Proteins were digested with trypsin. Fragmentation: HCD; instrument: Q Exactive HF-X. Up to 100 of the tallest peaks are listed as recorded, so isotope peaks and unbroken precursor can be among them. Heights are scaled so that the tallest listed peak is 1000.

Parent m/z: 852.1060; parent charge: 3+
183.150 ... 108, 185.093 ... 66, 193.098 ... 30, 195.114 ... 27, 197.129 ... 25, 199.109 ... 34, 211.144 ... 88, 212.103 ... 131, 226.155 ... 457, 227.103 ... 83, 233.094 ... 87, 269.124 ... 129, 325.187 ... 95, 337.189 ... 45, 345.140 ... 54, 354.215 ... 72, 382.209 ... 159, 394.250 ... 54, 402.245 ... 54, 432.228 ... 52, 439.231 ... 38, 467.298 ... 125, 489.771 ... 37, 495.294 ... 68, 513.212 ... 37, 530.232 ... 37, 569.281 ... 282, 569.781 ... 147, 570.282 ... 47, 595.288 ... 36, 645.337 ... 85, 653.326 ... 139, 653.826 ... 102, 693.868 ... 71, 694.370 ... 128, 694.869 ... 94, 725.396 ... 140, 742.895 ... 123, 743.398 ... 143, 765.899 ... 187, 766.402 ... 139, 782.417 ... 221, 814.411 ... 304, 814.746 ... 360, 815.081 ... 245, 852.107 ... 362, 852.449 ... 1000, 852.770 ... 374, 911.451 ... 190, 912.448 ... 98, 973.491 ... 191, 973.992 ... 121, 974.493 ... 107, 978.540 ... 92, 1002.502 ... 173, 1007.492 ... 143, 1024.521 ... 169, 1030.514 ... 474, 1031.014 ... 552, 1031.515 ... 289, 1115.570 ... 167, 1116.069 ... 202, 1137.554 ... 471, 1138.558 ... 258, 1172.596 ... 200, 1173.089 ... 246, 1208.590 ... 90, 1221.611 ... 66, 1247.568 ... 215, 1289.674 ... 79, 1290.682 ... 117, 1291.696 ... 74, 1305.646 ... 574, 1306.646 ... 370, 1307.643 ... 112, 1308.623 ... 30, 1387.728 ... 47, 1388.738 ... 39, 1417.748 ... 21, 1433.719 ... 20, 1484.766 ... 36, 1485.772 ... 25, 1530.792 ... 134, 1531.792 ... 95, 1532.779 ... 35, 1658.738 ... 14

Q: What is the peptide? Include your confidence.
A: LPNGLGGPNGFPKPAPEEGPPELNR [0.99]

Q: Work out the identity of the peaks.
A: {"183.150": "a2+", "195.114": "internal PP", "199.109": "internal PE-CO", "211.144": "b2+", "212.103": "internal PN", "226.155": "internal PK", "227.103": "internal PE", "269.124": "internal PNG", "325.187": "b3+", "354.215": "a4+", "382.209": "b4+", "402.245": "y3+", "439.231": "internal PNGLG", "467.298": "a5+", "495.294": "b5+", "569.281": "y10++", "569.781": "y10++ isotope", "570.282": "y10++ 2nd isotope", "653.326": "y12++", "653.826": "y12++ isotope", "725.396": "y6+", "765.899": "y14++", "766.402": "y14++ isotope", "782.417": "y7+", "814.411": "y24+++", "814.746": "y24+++ isotope", "815.081": "y24+++ 2nd isotope", "852.107": "parent+++", "852.449": "parent+++ isotope", "911.451": "y8+", "912.448": "y8+ isotope", "973.491": "y18++", "973.992": "y18++ isotope", "974.493": "y18++ 2nd isotope", "1007.492": "b11-NH3+", "1024.521": "b11+", "1030.514": "y20++", "1031.014": "y20++ isotope", "1031.515": "y20++ 2nd isotope", "1115.570": "y22++", "1116.069": "y22++ isotope", "1137.554": "y10+", "1138.558": "y10+ isotope", "1172.596": "y23++", "1173.089": "y23++ isotope", "1208.590": "y11+", "1305.646": "y12+", "1306.646": "y12+ isotope", "1307.643": "y12+ 2nd isotope", "1417.748": "b15+", "1530.792": "y14+", "1531.792": "y14+ isotope"}